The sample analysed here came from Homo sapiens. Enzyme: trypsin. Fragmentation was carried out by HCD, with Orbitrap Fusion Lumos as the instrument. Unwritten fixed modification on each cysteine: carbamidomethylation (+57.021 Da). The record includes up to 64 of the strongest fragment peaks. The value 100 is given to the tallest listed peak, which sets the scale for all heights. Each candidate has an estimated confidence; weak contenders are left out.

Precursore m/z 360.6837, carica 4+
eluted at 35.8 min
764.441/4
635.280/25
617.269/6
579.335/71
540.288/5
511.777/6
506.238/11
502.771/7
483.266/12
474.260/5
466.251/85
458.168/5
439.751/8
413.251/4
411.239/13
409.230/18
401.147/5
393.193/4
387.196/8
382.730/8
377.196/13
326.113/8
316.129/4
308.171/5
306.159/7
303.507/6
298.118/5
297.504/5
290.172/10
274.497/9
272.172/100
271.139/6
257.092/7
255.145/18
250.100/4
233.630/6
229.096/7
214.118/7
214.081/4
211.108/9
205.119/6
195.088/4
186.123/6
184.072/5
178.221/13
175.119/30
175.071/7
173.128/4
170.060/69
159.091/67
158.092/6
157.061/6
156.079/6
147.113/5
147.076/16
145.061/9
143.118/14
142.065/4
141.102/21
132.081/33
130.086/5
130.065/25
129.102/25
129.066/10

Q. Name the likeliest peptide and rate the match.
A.
1) WSSGGSGK(+114.04)LGHPR: very strong

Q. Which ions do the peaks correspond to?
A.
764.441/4 n/a
635.280/25 n/a
617.269/6 n/a
579.335/71 y5
540.288/5 y10(2+)
511.777/6 y9(2+)
506.238/11 n/a
502.771/7 y9-18(2+)
483.266/12 y8(2+)
474.260/5 y8-18(2+)
466.251/85 y4
458.168/5 n/a
439.751/8 y7(2+)
413.251/4 internal GK(+114.04)L
411.239/13 y6(2+)
409.230/18 y3
401.147/5 n/a
393.193/4 n/a
387.196/8 internal SGK(+114.04)
382.730/8 n/a
377.196/13 n/a
326.113/8 n/a
316.129/4 n/a
308.171/5 internal LGH
306.159/7 n/a
303.507/6 n/a
298.118/5 n/a
297.504/5 n/a
290.172/10 y5(2+)
274.497/9 y6(3+)
272.172/100 y2
271.139/6 n/a
257.092/7 n/a
255.145/18 y2-17
250.100/4 n/a
233.630/6 y4(2+)
229.096/7 n/a
214.118/7 n/a
214.081/4 n/a
211.108/9 n/a
205.119/6 y3(2+)
195.088/4 internal GH
186.123/6 n/a
184.072/5 n/a
178.221/13 n/a
175.119/30 y1
175.071/7 internal SS
173.128/4 n/a
170.060/69 n/a
159.091/67 imm. W
158.092/6 y1-17
157.061/6 internal SS-18
156.079/6 n/a
147.113/5 n/a
147.076/16 internal SS-28
145.061/9 internal SG
143.118/14 n/a
142.065/4 n/a
141.102/21 n/a
132.081/33 n/a
130.086/5 n/a
130.065/25 n/a
129.102/25 n/a
129.066/10 n/a

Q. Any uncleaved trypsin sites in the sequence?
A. Missed cleavages: none.